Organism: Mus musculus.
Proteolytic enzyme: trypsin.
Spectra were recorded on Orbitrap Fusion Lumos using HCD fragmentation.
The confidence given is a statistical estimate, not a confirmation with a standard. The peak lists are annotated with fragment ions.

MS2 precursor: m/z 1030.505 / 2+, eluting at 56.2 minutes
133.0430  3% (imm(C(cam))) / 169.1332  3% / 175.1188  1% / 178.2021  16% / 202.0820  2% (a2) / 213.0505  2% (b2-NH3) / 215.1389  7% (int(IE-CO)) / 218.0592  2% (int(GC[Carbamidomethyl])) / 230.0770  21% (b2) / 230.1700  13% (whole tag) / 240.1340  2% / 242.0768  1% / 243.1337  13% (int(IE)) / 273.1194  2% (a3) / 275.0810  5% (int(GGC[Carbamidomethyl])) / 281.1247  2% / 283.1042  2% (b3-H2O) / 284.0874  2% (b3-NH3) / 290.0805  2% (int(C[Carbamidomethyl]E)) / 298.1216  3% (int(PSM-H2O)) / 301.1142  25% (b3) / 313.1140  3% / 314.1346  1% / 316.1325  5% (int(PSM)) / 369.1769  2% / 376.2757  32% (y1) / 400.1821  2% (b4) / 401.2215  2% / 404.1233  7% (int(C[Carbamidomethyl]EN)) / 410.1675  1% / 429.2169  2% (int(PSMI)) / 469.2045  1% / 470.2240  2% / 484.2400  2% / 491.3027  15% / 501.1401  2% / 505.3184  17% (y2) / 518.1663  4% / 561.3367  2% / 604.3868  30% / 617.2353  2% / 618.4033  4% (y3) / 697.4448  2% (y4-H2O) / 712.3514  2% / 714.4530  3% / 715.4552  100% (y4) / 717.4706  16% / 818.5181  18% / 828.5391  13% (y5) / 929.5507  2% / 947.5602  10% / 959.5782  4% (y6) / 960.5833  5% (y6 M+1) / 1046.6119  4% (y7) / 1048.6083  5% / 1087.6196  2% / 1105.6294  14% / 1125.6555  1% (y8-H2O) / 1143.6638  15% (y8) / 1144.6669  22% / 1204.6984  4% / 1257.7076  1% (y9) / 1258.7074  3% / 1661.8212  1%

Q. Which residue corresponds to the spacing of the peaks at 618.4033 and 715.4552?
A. Gap: 97.0519 | Match: proline (P) | Residue mass: 97.0528

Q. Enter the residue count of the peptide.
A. 17 residues in total.

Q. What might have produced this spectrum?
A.
* NDAVGGC[Carbamidomethyl]ENPSMIPIEK[TMT6plex] (prob. 99%)

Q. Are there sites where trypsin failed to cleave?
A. No.